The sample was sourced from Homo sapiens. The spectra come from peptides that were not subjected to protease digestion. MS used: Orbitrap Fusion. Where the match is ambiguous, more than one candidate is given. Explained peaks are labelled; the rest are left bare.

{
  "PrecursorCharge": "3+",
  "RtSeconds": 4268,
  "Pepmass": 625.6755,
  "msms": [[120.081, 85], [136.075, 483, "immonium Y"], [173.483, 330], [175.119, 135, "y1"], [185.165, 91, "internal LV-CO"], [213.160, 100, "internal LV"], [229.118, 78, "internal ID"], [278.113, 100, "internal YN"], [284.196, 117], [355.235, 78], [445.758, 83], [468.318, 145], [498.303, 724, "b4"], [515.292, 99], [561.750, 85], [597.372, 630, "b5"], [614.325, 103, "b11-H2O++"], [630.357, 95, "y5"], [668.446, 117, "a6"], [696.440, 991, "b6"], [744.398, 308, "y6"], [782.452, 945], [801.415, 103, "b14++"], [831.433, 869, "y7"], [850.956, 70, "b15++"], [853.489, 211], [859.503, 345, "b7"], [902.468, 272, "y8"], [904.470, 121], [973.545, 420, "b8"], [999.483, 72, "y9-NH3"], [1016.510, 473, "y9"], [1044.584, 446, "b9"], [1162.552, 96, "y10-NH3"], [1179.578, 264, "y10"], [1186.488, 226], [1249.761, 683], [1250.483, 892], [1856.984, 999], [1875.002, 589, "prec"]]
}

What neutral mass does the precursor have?
Applying (m/z − 1.00728) × 3 yields 1874.005 Da.

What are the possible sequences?
RIIDVVYNASNNELVR
Confidence in the match: high, 99%
Lower-ranked matches: none found

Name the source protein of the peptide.
Small ribosomal subunit protein eS8 (RPS8, P62241), residues 77 to 92.

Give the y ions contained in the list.
y1, y5, y6, y7, y8, y9 and y10.